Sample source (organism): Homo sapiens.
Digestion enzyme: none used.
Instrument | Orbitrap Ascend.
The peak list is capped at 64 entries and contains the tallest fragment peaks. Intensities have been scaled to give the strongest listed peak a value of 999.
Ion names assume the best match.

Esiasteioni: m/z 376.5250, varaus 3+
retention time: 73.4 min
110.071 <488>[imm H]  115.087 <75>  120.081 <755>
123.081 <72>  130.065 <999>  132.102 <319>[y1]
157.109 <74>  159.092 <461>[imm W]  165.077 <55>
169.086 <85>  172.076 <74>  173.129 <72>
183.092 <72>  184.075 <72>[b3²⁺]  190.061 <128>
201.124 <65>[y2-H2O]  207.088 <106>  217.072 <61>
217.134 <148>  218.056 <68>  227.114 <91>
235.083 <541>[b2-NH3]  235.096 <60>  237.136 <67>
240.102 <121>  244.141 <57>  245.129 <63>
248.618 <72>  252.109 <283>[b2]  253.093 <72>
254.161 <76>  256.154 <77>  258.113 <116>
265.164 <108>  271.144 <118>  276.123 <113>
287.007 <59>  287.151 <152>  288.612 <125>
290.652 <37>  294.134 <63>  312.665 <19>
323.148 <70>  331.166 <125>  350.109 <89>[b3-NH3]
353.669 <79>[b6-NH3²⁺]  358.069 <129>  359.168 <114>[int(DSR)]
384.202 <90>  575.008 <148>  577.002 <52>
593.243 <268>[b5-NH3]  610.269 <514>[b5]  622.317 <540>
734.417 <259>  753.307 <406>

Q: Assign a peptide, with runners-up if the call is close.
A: NHDSRLWSL (0.98)

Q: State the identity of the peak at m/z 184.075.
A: The identity of the m/z 184.075 peak is b3²⁺: the first 3 residues (NHD), charge 2+.

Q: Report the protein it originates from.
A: Periplakin (PPL, O60437), residues 1607 to 1615.